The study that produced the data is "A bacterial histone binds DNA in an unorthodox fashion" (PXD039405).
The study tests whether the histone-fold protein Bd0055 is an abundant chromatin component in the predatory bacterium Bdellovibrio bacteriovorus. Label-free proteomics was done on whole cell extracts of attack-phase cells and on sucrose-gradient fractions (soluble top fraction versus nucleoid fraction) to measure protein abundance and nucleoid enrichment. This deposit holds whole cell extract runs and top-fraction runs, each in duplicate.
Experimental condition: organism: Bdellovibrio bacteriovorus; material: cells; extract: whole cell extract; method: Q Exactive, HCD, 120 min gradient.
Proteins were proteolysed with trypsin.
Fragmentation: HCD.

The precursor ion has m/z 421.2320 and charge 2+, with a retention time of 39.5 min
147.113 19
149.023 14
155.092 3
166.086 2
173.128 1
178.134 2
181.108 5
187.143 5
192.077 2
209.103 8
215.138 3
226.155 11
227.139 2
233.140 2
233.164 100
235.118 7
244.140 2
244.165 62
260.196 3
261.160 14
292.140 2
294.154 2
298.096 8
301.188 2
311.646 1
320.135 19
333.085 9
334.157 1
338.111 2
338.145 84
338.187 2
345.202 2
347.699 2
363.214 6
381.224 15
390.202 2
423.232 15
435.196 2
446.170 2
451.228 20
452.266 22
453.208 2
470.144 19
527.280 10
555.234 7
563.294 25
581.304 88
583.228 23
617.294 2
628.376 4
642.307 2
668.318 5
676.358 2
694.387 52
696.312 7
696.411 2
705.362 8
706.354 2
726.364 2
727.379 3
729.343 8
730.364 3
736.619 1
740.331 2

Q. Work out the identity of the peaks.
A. 147.113 (y1), 181.108 (int(AH-CO)), 209.103 (int(AH)), 226.155 (y2-H2O), 227.139 (y2-NH3), 233.164 (a2), 235.118 (int(HP)), 244.165 (y2), 261.160 (b2), 320.135 (int(EAH-H2O)), 338.145 (int(EAH)), 347.699 (y6++), 363.214 (y3-H2O), 381.224 (y3), 390.202 (b3), 435.196 (int(EAHP)), 451.228 (int(LEAH)), 452.266 (y4), 563.294 (y5-H2O), 581.304 (y5), 694.387 (y6)

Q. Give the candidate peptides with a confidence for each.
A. FLEAHPK (99%)
Likely also present: HC[Carbamidomethyl]GDLLK [z=2] - 260.196 (y2), 298.096 (b2), 470.144 (b4), 583.228 (b5), 696.312 (b6), 705.362 (y6)